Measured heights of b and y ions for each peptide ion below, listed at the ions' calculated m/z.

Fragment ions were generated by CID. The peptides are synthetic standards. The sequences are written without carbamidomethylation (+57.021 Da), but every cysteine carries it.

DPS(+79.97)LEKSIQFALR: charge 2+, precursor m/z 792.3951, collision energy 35
506.3085 -> 20 <y4+> / 602.8561 -> 70 <y10++> / 622.2120 -> 10 <b5+> / 634.3671 -> 20 <y5+> / 648.7972 -> 20 <b11++> /
686.3552 -> 1000 <y11++> / 734.8816 -> 520 <y12++> / 747.4512 -> 10 <y6+> / 834.4832 -> 40 <y7+> / 962.5782 -> 20 <y8+> /
1091.6207 -> 20 <y9+>

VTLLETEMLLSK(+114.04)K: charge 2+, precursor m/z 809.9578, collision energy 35
314.2074 -> 50 <b3+> / 389.2507 -> 250 <y2+> / 417.2493 -> 20 <y6++> / 427.2915 -> 70 <b4+> / 476.2827 -> 1000 <y3+> /
532.2944 -> 40 <y8++> / 556.3341 -> 120 <b5+> / 589.3668 -> 750 <y4+> / 596.8157 -> 60 <y9++> / 653.3578 -> 310 <y10++> /
657.3818 -> 80 <b6+> / 702.4509 -> 500 <y5+> / 709.8998 -> 510 <y11++> / 736.9051 -> 150 <b12++> / 760.4236 -> 190 <y12++> /
786.4244 -> 140 <b7+> / 833.4913 -> 540 <y6+> / 917.4648 -> 160 <b8+> / 962.5339 -> 420 <y7+> / 1030.5490 -> 320 <b9+> /
1063.5817 -> 900 <y8+> / 1143.6329 -> 220 <b10+> / 1192.6241 -> 730 <y9+> / 1230.6650 -> 40 <b11+> / 1305.7083 -> 220 <y10+> /
1418.7924 -> 70 <y11+> / 1472.8029 -> 70 <b12+>

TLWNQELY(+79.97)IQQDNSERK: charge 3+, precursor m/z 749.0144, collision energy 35
303.2139 -> 10 <y2+> / 374.6828 -> 10 <y6++> / 401.2183 -> 30 <b3+> / 438.7121 -> 10 <y7++> / 515.2612 -> 20 <b4+> /
519.2885 -> 10 <y4+> / 559.2834 -> 30 <y9++> / 633.3315 -> 30 <y5+> / 643.3198 -> 40 <b5+> / 680.7983 -> 80 <y10++> /
737.3403 -> 160 <y11++> / 801.8616 -> 50 <y12++> / 865.8909 -> 70 <y13++> / 876.4170 -> 10 <y7+> / 922.9124 -> 460 <y14++> /
1015.9520 -> 1000 <y15++> / 1049.9651 -> 20 <b16++> / 1072.4940 -> 10 <y16++>

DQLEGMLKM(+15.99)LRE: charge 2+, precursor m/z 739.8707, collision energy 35
244.0928 -> 200 <b2+> / 304.1616 -> 70 <y2+> / 357.1768 -> 120 <b3+> / 403.2336 -> 20 <y6++> / 417.2456 -> 120 <y3+> /
458.2339 -> 20 <b8++> / 468.7539 -> 60 <y7++> / 486.2195 -> 150 <b4+> / 497.2646 -> 170 <y8++> / 531.7515 -> 20 <b9++> /
543.2409 -> 40 <b5+> / 561.7859 -> 140 <y9++> / 564.2810 -> 300 <y4+> / 588.2936 -> 20 <b10++> / 618.3279 -> 310 <y10++> /
666.3441 -> 510 <b11++> / 674.2814 -> 300 <b6+> / 682.3572 -> 1000 <y11++> / 692.3760 -> 360 <y5+> / 787.3655 -> 110 <b7+> /
805.4600 -> 340 <y6+> / 915.4604 -> 30 <b8+> / 936.5005 -> 140 <y7+> / 993.5220 -> 720 <y8+> / 1062.4958 -> 50 <b9+> /
1122.5646 -> 330 <y9+> / 1175.5798 -> 40 <b10+> / 1235.6487 -> 140 <y10+>

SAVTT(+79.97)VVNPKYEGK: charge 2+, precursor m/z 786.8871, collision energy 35
258.1448 -> 10 <b3+> / 333.1768 -> 20 <y3+> / 359.1925 -> 20 <b4+> / 496.2402 -> 140 <y4+> / 517.2875 -> 20 <y9++> /
540.2065 -> 10 <b5+> / 607.7945 -> 10 <y10++> / 620.8023 -> 30 <b11++> / 624.3351 -> 30 <y5+> / 639.2750 -> 50 <b6+> /
658.3183 -> 70 <y11++> / 707.8525 -> 50 <y12++> / 713.8344 -> 10 <b13++> / 721.3879 -> 410 <y6+> / 738.3433 -> 1000 <b7+> /
743.3711 -> 40 <y13++> / 835.4308 -> 360 <y7+> / 852.3863 -> 50 <b8+> / 934.4993 -> 390 <y8+> / 1033.5676 -> 140 <y9+> /
1077.5341 -> 10 <b10+> / 1214.5817 -> 20 <y10+> / 1240.5973 -> 10 <b11+> / 1315.6294 -> 10 <y11+> / 1369.6399 -> 50 <b12+>

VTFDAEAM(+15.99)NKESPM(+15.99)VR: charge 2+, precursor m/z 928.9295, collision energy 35
274.1874 -> 15 <y2+> / 421.2228 -> 30 <y3+> / 463.2187 -> 119 <b4+> / 488.7477 -> 45 <y8++> / 518.2755 -> 567 <y4+> /
534.2559 -> 75 <b5+> / 562.2581 -> 30 <b10++> / 597.7839 -> 104 <y10++> / 605.3076 -> 1000 <y5+> / 662.3052 -> 104 <y11++> /
663.2985 -> 104 <b6+> / 670.2953 -> 269 <b12++> / 697.8238 -> 970 <y12++> / 734.3356 -> 791 <b7+> / 755.3372 -> 209 <y13++> /
792.3395 -> 30 <b14++> / 828.8715 -> 313 <y14++> / 841.8737 -> 45 <b15++> / 862.4451 -> 239 <y7+> / 879.3953 -> 269 <y15++> /
881.3710 -> 134 <b8+> / 976.4880 -> 358 <y8+> / 995.4139 -> 149 <b9+> / 1123.5234 -> 343 <y9+> / 1194.5605 -> 552 <y10+> /
1252.5514 -> 716 <b11+> / 1323.6031 -> 179 <y11+> / 1339.5835 -> 403 <b12+> / 1394.6403 -> 60 <y12+> / 1509.6672 -> 30 <y13+> /
1682.7400 -> 134 <b15+>

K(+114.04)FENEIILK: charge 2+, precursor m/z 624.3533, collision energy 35
243.6861 -> 10 <y4++> / 260.1969 -> 220 <y2+> / 373.2809 -> 280 <y3+> / 390.2136 -> 280 <b2+> / 438.2165 -> 40 <b6++> /
486.3650 -> 230 <y4+> / 494.7585 -> 500 <b7++> / 503.2844 -> 20 <y8++> / 519.2562 -> 220 <b3+> / 615.4076 -> 470 <y5+> /
633.2991 -> 20 <b4+> / 729.4505 -> 320 <y6+> / 762.3417 -> 120 <b5+> / 858.4931 -> 1000 <y7+> / 875.4258 -> 300 <b6+> /
988.5098 -> 480 <b7+> / 1005.5615 -> 210 <y8+> / 1101.5939 -> 330 <b8+>

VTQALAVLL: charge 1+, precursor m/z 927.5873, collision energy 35
513.3031 -> 40 <b5+> / 584.3402 -> 150 <b6+> / 683.4086 -> 510 <b7+> / 796.4927 -> 1000 <b8+>

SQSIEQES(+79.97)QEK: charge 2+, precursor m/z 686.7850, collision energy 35
216.0979 -> 360 <b2+> / 276.1554 -> 50 <y2+> / 303.1299 -> 110 <b3+> / 404.2140 -> 60 <y3+> / 416.2140 -> 110 <b4+> /
479.1817 -> 20 <y7++> / 535.7237 -> 10 <y8++> / 545.2566 -> 150 <b5+> / 571.2123 -> 410 <y4+> / 579.2397 -> 90 <y9++> /
643.2690 -> 70 <y10++> / 673.3151 -> 140 <b6+> / 700.2549 -> 90 <y5+> / 802.3577 -> 170 <b7+> / 828.3135 -> 70 <y6+> /
957.3561 -> 600 <y7+> / 969.3561 -> 10 <b8+> / 1070.4402 -> 260 <y8+> / 1097.4147 -> 20 <b9+> / 1157.4722 -> 1000 <y9+> /
1226.4573 -> 100 <b10+>

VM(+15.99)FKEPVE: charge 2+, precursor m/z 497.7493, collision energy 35
148.0604 -> 60 <y1+> / 247.1111 -> 180 <b2+> / 326.1622 -> 80 <b5++> / 344.1816 -> 110 <y3+> / 374.6885 -> 110 <b6++> /
394.1795 -> 50 <b3+> / 424.2227 -> 490 <b7++> / 448.2151 -> 250 <y7++> / 473.2242 -> 40 <y4+> / 522.2745 -> 20 <b4+> /
601.3192 -> 130 <y5+> / 651.3171 -> 90 <b5+> / 748.3698 -> 1000 <b6+> / 847.4382 -> 380 <b7+> / 895.4230 -> 40 <y7+>

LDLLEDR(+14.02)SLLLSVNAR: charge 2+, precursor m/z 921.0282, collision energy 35
342.2024 -> 20 <b3+> / 360.1990 -> 10 <y3+> / 459.2674 -> 10 <y4+> / 546.2994 -> 50 <y5+> / 571.8538 -> 290 <y10++> /
629.3673 -> 120 <y11++> / 648.3821 -> 10 <b11++> / 659.3835 -> 60 <y6+> / 699.3560 -> 20 <b6+> / 750.4307 -> 20 <y13++> /
772.4676 -> 50 <y7+> / 798.4538 -> 50 <b14++> / 806.9727 -> 1000 <y14++> / 833.9724 -> 30 <b15++> / 864.4861 -> 40 <y15++> /
869.4727 -> 40 <b7+> / 885.5516 -> 40 <y8+> / 972.5837 -> 110 <y9+> / 1069.5887 -> 50 <b9+> / 1182.6729 -> 30 <b10+> /
1295.7570 -> 60 <b11+> / 1382.7889 -> 20 <b12+> / 1481.8574 -> 20 <b13+> / 1666.9374 -> 30 <b15+>

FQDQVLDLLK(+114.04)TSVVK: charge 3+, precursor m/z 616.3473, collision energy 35
246.1812 -> 40 <y2+> / 276.1343 -> 120 <b2+> / 345.2496 -> 40 <y3+> / 388.2372 -> 60 <y6++> / 391.1612 -> 30 <b3+> /
432.2816 -> 100 <y4+> / 444.7793 -> 120 <y7++> / 501.3213 -> 140 <y8++> / 519.2198 -> 20 <b4+> / 533.3293 -> 260 <y5+> /
558.8348 -> 70 <y9++> / 657.8563 -> 20 <b10++> / 664.9110 -> 60 <y11++> / 728.9403 -> 30 <y12++> / 731.3723 -> 50 <b6+> /
775.4672 -> 300 <y6+> / 786.4538 -> 1000 <y13++> / 801.4303 -> 20 <b13++> / 846.3992 -> 150 <b7+> / 850.4831 -> 30 <y14++> /
850.9645 -> 70 <b14++> / 888.5513 -> 100 <y7+> / 959.4833 -> 100 <b8+> / 1001.6354 -> 20 <y8+> / 1072.5674 -> 50 <b9+> /
1116.6624 -> 40 <y9+> / 1229.7463 -> 20 <y10+>

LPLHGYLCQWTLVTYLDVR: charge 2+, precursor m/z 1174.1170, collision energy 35
389.2143 -> 30 <y3+> / 461.2871 -> 90 <b4+> / 502.2984 -> 60 <y4+> / 518.3085 -> 30 <b5+> / 540.3084 -> 10 <y9++> /
634.8159 -> 10 <b10++> / 665.3617 -> 130 <y5+> / 681.3719 -> 150 <b6+> / 697.3774 -> 20 <y11++> / 741.8818 -> 20 <b12++> /
766.4094 -> 470 <y6+> / 777.3927 -> 20 <y12++> / 791.4160 -> 10 <b13++> / 794.4559 -> 120 <b7+> / 833.9347 -> 10 <y13++> /
841.9398 -> 30 <b14++> / 865.4778 -> 270 <y7+> / 915.4664 -> 40 <y14++> / 923.4714 -> 20 <b15++> / 943.9771 -> 30 <y15++> /
954.4866 -> 100 <b8+> / 978.5618 -> 170 <y8+> / 980.0135 -> 70 <b16++> / 1012.5065 -> 1000 <y16++> / 1069.0486 -> 100 <y17++> /
1079.6095 -> 220 <y9+> / 1082.5452 -> 190 <b9+> / 1087.0612 -> 30 <b18++> / 1117.5750 -> 230 <y18++> / 1265.6888 -> 240 <y10+> /
1268.6245 -> 180 <b10+> / 1369.6721 -> 90 <b11+> / 1393.7474 -> 160 <y11+> / 1482.7562 -> 140 <b12+> / 1553.7781 -> 410 <y12+> /
1581.8246 -> 310 <b13+> / 1666.8622 -> 260 <y13+> / 1682.8723 -> 70 <b14+> / 1829.9254 -> 80 <y14+> / 1845.9357 -> 50 <b15+> /
1886.9469 -> 360 <y15+> / 1959.0197 -> 40 <b16+>